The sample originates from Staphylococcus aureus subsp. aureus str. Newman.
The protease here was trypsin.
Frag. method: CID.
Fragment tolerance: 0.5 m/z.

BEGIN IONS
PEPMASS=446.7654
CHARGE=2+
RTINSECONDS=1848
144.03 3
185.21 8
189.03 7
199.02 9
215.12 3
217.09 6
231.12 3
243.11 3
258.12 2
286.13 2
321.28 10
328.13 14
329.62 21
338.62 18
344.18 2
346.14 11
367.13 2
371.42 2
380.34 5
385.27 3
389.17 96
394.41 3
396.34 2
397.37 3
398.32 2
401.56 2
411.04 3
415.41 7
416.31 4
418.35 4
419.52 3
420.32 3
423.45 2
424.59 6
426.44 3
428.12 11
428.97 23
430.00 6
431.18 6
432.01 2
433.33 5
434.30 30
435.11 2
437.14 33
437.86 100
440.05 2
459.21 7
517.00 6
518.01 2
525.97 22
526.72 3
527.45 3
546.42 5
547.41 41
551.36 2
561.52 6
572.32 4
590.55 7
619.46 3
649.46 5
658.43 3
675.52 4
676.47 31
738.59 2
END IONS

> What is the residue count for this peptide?
Length: 7 residues.

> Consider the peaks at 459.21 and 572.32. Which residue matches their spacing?
The step is 113.11; leucine or isoleucine (L/I) has residue mass 113.08 and matches it.

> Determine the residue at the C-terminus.
The residue is arginine (R).

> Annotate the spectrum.
y1 185.21, y2 321.28, y3 434.30, y4 547.41, y5 676.47, y5^2+ 338.62, y6^2+ 389.17, b2 217.09, b3 346.14, b4 459.21, b5 572.32, y5-H2O 658.43, b2-H2O 199.02, b3-H2O 328.13, a2 189.03, p-H2O^2+ 437.86, y3 iso1 435.11

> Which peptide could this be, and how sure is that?
DTELLK(+8)R(+10)
ID confidence: almost certain, 99%
Lower-ranked matches: none found

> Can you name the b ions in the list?
b2, b3, b4 and b5.